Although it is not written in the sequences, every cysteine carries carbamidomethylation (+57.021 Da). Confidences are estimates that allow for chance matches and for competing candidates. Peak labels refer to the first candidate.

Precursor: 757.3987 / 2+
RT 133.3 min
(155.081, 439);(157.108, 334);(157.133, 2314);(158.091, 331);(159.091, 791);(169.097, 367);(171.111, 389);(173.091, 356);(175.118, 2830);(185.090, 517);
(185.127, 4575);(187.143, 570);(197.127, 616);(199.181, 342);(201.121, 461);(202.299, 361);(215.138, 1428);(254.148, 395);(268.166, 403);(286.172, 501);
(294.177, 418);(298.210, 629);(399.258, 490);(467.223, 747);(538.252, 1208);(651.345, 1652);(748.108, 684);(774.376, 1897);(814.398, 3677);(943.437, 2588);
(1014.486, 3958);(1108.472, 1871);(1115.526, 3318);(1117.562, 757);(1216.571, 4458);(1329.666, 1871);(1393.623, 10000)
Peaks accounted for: 175.118 y1 +R, 467.223 y3 +YE, 538.252 y4 +A, 651.345 y5 +L, 814.398 y6 +Y, 943.437 y7 +E, 1014.486 y8 +A, 1115.526 y9 +T, 1216.571 y10 +T, 1329.666 y11 +L, 185.127 b2 +LA, 298.210 b3 +L, 399.258 b4 +T, 157.108 y1-H2O, 158.091 y1-NH3, 157.133 a2, 155.081 internal-TA-H2O, 173.091 internal-TA, 187.143 internal-LT-CO, 197.127 internal-LT-H2O, 215.138 internal-LT, 268.166 internal-ALT-H2O, 286.172 internal-ALT
Candidate: LALTTAEYLAYER - high
Elemental formula: C69H108N16O22 | Mass error: +0.3 ppm | Bond coverage: 10 of 12 | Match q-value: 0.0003 | Neutral mass: 1512.783 Da

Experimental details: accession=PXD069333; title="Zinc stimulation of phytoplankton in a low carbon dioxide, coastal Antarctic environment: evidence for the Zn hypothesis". Shipboard incubation experiments with natural coastal Antarctic phytoplankton communities tested whether zinc, iron and vitamin B12 limit growth. Seawater was amended with iron, zinc, B12, combinations, or the iron chelator desferrioxamine B, and the biomass was analysed by metaproteomics to detect zinc and iron stress proteins. The sample: organism: marine phytoplankton community (marine metagenome); material: seawater particulate biomass on GFF filter; setting: coastal Antarctic surface ocean, shipboard incubation; treatment: unamended control. Peptides were generated by digestion with trypsin. Spectrometer: Orbitrap Fusion.